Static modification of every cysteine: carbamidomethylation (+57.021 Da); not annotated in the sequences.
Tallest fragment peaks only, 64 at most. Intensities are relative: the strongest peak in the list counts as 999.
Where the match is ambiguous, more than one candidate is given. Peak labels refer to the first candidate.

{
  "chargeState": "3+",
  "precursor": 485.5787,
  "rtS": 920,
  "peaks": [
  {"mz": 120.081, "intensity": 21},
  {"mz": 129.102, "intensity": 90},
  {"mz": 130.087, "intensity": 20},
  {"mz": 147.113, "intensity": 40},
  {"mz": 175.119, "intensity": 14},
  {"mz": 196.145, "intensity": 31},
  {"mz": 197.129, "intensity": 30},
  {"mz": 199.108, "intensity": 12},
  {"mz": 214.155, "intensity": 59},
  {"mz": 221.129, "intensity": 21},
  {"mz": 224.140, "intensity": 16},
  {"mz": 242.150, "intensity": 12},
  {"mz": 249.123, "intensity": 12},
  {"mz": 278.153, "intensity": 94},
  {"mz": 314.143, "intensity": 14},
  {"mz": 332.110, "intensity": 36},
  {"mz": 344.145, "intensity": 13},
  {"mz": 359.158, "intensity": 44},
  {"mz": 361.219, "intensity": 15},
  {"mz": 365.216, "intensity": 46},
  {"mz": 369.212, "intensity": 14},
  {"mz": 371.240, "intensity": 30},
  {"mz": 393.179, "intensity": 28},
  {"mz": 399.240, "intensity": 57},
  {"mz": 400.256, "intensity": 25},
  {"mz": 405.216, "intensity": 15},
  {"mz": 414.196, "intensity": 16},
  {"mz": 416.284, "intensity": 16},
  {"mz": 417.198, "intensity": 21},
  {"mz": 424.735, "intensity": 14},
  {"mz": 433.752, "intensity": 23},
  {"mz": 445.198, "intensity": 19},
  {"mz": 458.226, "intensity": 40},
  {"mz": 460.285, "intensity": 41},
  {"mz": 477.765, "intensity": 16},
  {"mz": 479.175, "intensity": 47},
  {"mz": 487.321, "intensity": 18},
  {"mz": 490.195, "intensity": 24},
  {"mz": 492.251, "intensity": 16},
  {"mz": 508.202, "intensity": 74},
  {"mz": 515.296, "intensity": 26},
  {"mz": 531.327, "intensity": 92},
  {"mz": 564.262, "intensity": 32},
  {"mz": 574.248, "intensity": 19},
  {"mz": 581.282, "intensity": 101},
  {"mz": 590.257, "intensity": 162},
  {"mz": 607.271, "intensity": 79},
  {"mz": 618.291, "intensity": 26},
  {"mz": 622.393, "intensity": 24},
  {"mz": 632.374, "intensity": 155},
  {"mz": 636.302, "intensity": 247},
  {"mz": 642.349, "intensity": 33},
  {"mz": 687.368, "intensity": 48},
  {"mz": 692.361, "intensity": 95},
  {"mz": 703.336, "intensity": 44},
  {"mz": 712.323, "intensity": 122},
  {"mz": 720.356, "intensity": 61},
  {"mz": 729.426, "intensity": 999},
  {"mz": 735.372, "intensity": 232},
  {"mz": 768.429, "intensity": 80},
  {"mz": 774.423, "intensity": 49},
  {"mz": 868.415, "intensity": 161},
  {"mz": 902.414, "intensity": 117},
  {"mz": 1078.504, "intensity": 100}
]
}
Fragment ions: 636.30 -> y5 | 735.37 -> y6 | 581.28 -> y10-H2O(2+) | 1078.50 -> y9 | 692.36 -> a6 | 278.15 -> y2 | 129.10 -> y1-H2O | 607.27 -> b5 | 508.20 -> y4 | 720.36 -> b6 | 479.18 -> int. FTDD | 359.16 -> int. KDD | 703.34 -> b6-NH3 | 147.11 -> y1 | 458.23 -> int. VKDD | 332.11 -> int. TDD | 393.18 -> y3 | 618.29 -> y5-H2O | 490.20 -> y4-H2O | 120.08 -> imm. F | 130.09 -> y1-NH3 | 492.25 -> b4 | 424.74 -> y7(2+) | 344.15 -> int. DDI
Best match: KFTDDIVKDDMK
How sure: almost certain
Mods: none | Mass error: +1.4 ppm | Backbone bonds with an ion: 9 of 11 | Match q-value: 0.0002 | Source protein: Heat shock protein 70 (PPAR00522_LOCUS20718, A0A7S0YS78) | Position in protein: 78-89 | Neutral mass: 1453.714 Da

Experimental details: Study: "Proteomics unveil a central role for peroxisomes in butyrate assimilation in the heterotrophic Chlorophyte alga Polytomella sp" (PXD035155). The specimen is from Polytomella sp. SAG 198.80. The peptides result from digestion with trypsin. Instrument of acquisition: Q Exactive HF.